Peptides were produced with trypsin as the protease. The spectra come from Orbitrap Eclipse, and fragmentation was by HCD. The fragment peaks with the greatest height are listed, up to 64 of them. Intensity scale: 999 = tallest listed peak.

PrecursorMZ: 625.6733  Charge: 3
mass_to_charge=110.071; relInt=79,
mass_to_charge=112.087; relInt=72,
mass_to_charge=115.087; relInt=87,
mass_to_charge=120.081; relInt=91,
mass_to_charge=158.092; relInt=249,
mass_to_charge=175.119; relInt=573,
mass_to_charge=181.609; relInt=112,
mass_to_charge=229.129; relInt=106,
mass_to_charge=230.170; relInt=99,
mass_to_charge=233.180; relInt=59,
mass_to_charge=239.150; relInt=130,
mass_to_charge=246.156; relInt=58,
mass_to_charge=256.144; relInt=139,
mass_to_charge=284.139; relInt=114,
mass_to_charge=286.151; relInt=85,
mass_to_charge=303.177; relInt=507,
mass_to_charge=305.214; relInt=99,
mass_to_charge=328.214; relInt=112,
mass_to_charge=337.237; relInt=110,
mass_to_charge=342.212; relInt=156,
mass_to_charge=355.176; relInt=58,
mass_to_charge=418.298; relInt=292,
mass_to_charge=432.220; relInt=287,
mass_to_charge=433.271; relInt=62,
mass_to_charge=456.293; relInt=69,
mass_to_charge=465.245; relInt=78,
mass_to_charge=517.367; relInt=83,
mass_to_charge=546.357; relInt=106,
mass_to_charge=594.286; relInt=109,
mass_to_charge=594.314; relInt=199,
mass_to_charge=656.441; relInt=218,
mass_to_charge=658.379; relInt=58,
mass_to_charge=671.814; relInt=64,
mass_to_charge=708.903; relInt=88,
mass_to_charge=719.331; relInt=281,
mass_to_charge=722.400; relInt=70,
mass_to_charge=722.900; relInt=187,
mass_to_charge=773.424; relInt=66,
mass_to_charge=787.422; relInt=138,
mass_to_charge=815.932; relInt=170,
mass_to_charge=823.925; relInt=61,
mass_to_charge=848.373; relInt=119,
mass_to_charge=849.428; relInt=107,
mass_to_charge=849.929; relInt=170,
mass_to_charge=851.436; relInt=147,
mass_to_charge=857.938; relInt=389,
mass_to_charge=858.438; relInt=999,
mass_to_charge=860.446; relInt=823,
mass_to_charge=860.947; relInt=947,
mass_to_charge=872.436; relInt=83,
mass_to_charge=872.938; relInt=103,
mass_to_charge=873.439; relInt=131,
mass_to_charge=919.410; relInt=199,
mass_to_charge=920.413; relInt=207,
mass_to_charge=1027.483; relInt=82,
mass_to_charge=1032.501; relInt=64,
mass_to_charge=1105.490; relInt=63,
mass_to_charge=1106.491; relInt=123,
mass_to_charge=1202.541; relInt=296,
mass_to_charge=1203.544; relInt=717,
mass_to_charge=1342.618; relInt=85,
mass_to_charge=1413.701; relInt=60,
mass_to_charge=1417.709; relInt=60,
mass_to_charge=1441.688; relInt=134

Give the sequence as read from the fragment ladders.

Neutral mass 1873.998 Da (precursor m/z 625.6733, 3+).

Take water plus a proton (19.018) as the start and read the y series from the C-terminus:
y1 175.119: +156.101 = R
y2 246.156: +71.037 = A
y3 303.177: +57.021 = G
y4 432.220: +129.043 = E
y? 719.331: +287.111 = a gap that fits T + W (order open)
y? 848.373: +129.042 = E
y? 919.410: +71.037 = A
y? 1105.490: +186.080 = W
y? 1202.541: +97.051 = P
Going from the last y ion to the whole peptide (MH+): 672.46 = a gap of unknown composition

b series, reading in from the N-terminus, initial value a proton (1.007):
b1 418.298: +417.291 = L/I with the terminal +304.21
b2 517.367: +99.069 = V

Joining the ladders at b 517.367 and y 1202.541: 156.10 = R

Putting the steps together: (tmtpro)-LVRPWAE{287.111}EGAR. This is not a full sequence. L stands for leucine or isoleucine, which have the same mass.

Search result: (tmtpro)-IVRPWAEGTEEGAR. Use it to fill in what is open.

287.111: GTE, 287.112 by calculation
Total: 1873.997 Da calculated, 1873.998 Da from the precursor.

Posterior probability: 99%
Annotated peaks: 175.119 = y1, 246.156 = y2, 303.177 = y3, 432.220 = y4, 719.331 = y7, 848.373 = y8, 919.410 = y9, 1105.490 = y10, 1202.541 = y11, 418.298 = b1, 517.367 = b2, 337.237 = b3^2, 722.400 = b10^2, 158.092 = y1-NH3, 229.129 = y2-NH3, 286.151 = y3-NH3, 656.441 = b3-NH3, 355.176 = int PWA, 112.087 = imm R-NH3, 305.214 = intact tag, 920.413 = y9 iso1